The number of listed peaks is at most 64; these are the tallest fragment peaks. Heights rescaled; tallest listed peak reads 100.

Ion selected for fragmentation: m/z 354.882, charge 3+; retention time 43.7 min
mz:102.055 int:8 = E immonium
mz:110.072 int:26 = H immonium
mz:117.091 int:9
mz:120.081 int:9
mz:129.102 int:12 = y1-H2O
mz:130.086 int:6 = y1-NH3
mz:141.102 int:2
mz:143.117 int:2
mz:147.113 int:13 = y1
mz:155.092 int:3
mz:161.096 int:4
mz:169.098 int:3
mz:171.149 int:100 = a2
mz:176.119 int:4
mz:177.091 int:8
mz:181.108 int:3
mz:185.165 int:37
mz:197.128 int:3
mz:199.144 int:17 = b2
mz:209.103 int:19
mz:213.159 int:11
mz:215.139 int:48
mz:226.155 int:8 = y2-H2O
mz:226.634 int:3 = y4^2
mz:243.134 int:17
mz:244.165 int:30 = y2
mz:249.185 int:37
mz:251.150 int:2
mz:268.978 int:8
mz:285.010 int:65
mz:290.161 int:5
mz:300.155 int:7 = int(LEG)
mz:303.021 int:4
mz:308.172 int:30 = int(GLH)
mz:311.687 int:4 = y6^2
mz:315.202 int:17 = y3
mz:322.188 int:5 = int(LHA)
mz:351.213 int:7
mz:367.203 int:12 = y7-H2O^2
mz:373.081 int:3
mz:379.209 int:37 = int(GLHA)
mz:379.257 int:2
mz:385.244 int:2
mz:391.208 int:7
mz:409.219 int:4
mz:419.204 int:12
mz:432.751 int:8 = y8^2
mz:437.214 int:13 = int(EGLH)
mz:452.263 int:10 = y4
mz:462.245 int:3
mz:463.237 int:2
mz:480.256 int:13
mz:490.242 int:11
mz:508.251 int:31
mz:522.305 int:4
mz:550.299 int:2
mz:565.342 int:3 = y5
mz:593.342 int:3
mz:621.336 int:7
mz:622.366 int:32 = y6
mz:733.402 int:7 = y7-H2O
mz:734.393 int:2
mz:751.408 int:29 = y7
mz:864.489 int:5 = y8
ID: VVLEGLHAPK
Reliability: confident
Modified residues: none | Chemical formula: C49H83N13O13 | Calculated mass: 1061.6233 Da | Backbone bonds with an ion: 8 of 9 | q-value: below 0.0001 | Stretches of unproven order: none

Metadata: Sample source (organism): Chlamydomonas reinhardtii. Conditions of this sample: strain: 21gr (CC-1690, mt+); genotype: wild type; material: cilia. Proteins were subjected to digestion with trypsin. The peptide ions were fragmented by HCD; the mass spectrometer was Q Exactive HF.